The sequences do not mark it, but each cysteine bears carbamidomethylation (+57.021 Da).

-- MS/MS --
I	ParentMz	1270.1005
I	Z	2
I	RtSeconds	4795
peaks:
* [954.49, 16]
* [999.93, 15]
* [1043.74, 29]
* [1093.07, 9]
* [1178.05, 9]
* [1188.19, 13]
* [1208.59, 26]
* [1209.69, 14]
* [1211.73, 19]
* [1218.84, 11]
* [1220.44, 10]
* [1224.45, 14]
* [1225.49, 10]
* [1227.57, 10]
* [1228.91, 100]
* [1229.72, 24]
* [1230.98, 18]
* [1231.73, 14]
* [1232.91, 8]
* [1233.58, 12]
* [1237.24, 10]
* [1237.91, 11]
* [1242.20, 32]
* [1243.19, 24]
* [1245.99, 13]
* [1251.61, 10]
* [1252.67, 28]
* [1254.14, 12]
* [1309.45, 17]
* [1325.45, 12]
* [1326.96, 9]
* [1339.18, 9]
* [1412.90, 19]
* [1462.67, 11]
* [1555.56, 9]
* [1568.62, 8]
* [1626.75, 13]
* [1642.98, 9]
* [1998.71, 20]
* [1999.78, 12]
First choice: AGILVSPM(ox)QSTETPLDFDDMEVK
Match confidence: moderate
Lower-ranked matches: AGILVSPMQSTETPLDFDDM(ox)EVK (very weak)
Marked peaks, taking the likeliest candidate:
999.93	y17++
1043.74	y18++
1093.07	y19++
1208.59	y10
1209.69	y10 13C
1309.45	y11
1626.75	y14
1998.71	y17
1999.78	y17 13C

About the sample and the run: The proteins were cleaved with trypsin. Fragmented by CID. Fragment masses are of low resolution, good to about 0.5 m/z.